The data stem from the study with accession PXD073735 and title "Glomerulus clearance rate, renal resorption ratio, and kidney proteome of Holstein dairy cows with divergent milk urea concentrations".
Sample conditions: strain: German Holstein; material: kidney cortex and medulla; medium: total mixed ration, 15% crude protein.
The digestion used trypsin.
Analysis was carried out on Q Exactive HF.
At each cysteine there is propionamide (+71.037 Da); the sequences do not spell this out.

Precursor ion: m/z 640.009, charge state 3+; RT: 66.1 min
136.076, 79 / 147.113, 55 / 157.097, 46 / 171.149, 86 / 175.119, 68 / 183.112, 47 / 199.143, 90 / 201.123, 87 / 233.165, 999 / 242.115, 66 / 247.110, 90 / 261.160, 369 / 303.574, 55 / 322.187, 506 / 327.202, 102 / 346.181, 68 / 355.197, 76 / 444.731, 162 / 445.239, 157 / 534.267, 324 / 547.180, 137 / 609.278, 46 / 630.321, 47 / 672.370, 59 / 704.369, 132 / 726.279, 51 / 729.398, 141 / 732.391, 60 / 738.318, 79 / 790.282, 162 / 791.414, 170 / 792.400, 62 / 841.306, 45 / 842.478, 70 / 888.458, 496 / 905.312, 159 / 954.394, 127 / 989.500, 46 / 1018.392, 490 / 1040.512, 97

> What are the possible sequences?
VVVM[Oxidation]VGAGISTPSGIPDFR
Estimated probability: 99%

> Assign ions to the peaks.
- y1, 175.119
- y2, 322.187
- y4, 534.267
- y6, 704.369
- y7, 791.414
- y8, 888.458
- y8²⁺, 444.731
- y9, 989.500
- b2, 199.143
- b7, 672.370
- b8, 729.398
- b9, 842.478
- y5-NH3, 630.321
- a2, 171.149
- PSG internal, 242.115
- VVM[Oxidation] internal, 346.181
- PSGI internal, 355.197